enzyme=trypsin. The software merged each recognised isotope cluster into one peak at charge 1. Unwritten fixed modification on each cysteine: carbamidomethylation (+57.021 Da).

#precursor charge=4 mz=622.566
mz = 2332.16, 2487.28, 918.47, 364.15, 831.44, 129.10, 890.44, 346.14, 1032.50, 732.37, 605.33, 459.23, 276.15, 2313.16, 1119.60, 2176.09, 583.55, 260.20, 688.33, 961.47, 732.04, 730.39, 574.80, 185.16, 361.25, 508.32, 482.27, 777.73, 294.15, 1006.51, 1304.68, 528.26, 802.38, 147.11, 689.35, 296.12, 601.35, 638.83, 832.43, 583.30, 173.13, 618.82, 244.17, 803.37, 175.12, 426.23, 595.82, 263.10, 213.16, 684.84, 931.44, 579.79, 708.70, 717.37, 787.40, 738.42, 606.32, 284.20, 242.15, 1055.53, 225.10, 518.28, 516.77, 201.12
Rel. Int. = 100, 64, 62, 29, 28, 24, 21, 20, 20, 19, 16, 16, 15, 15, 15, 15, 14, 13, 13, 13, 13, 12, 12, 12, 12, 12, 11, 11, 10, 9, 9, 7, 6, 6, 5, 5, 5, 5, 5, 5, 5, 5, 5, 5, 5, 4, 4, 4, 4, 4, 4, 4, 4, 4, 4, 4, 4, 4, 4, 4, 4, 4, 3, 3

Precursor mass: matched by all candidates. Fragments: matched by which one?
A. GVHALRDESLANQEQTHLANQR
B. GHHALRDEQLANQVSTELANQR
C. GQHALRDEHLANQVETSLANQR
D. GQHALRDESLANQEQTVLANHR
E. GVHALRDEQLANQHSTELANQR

Option: E; peptide: GVHALRDEQLANQHSTELANQR. b and y ions with a match: 6 for A, 7 for B, 4 for C, 3 for D and 16 for E.

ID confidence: 99%
Peak identities: 918.47 (y8), 831.44 (y7), 129.10 (a2), 732.37 (y13-18^2+), 276.15 (b3-18), 2313.16 (b21), 1119.60 (b10), 2176.09 (y19-18), 583.55 (y20^4+), 732.04 (y19^3+), 730.39 (y6), 777.73 (y20^3+), 294.15 (b3), 1006.51 (b9), 1304.68 (b12), 528.26 (y9^2+), 601.35 (y5), 175.12 (y1), 595.82 (b11^2+), 684.84 (y12^2+), 1055.53 (y9)